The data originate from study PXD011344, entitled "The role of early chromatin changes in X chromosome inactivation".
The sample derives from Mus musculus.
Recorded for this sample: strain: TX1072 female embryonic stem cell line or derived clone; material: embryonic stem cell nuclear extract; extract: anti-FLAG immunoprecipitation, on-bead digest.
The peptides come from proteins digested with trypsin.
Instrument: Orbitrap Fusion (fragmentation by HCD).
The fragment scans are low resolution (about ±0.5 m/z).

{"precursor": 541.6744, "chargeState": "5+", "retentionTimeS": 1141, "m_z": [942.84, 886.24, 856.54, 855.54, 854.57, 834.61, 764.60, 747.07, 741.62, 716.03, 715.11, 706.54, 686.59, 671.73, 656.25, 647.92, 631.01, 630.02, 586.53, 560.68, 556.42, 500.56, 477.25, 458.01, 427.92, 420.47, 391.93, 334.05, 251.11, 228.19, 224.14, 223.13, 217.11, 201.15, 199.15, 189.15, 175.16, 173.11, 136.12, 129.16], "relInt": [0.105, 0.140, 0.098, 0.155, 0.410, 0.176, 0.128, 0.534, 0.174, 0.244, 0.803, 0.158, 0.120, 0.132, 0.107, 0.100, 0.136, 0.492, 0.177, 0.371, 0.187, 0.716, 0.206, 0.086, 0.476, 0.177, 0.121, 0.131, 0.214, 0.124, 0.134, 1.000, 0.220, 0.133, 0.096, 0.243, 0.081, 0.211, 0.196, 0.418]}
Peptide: SYSEPEKINEVGLSGDHRPHPTVR
Reliability: confident, 99%
Mods: none
Molecular formula: C116H182N36O39
Theoretical neutral mass: 2703.3365 Da
Mass error: -0.3 ppm
Source protein: Protein Shroom2 (Shroom2, A2ALU4)
Location: 796-819
Organism: Mus musculus
Stretches of unproven order: S1-Y2, S3-E4, P5-E6, N9-E10, G15-D16, H17-R18, P19-V23
Annotated peaks: a2 at 223.13; y13 2+ at 715.11; y8 2+ at 500.56; y20 3+ at 747.07; y11 2+ at 630.02; b2 at 251.11; y13 3+ at 477.25; imm. Y at 136.12; y10 2+ at 586.53; y6 at 706.54; y16 2+ at 886.24; y18 3+ at 671.73; y14 2+ at 764.60; y12 2+ at 686.59; y17 2+ at 942.84; y12 3+ at 458.01; y1 at 175.16